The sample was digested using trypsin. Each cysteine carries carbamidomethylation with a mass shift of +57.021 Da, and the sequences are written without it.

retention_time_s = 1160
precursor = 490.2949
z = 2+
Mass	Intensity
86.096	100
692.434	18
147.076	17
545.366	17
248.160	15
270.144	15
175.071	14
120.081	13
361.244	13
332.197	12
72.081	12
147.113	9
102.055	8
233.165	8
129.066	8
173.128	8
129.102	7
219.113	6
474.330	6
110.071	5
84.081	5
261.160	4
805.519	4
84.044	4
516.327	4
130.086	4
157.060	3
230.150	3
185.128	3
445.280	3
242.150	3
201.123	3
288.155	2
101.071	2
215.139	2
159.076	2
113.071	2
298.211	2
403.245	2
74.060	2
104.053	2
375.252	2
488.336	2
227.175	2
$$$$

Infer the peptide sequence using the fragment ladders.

The precursor ion (m/z 490.2949, charge 2+) has a neutral mass of 978.575 Da.

y ladder, read from the C-terminal end, beginning with water plus a proton (19.018):
y1 147.113: +128.095 = K
y2 248.160: +101.047 = T
y3 361.244: +113.084 = L/I
y4 474.330: +113.086 = L/I
y5 545.366: +71.036 = A
y6 692.434: +147.068 = F
y7 805.519: +113.085 = L/I
From the last y ion to the intact peptide (MH+): 174.06 = a gap consistent with S + S

b ladder, starting at 1.007 for a proton, read from the N-terminus:
b2 175.071: +174.064 = a gap consistent with S + S
b3 288.155: +113.084 = L/I

Result: (174.064 Da)LFALLTK, incomplete where a mass is shown. L is written for L/I.

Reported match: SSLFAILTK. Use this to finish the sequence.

174.064 Da is SS, whose residues add up to 174.064.
Total: 978.575 Da calculated, 978.575 Da from the precursor.

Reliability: confident, 99%
Peak annotations: 147.113 y1 | 248.160 y2 | 361.244 y3 | 474.330 y4 | 545.366 y5 | 692.434 y6 | 805.519 y7 | 175.071 b2 | 288.155 b3 | 129.102 y1-H2O | 130.086 y1-NH3 | 230.150 y2-H2O | 157.060 b2-H2O | 270.144 b3-H2O | 147.076 a2 | 173.128 internal SL-CO | 185.128 internal AI | 201.123 internal SL | 215.139 internal LT | 219.113 internal FA | 227.175 internal IL | 233.165 internal LF-CO | 261.160 internal LF | 298.211 internal AIL | 332.197 internal LFA | 445.280 internal LFAI | 74.060 imm. T | 84.081 imm. K-NH3 | 86.096 imm. L/I | 120.081 imm. F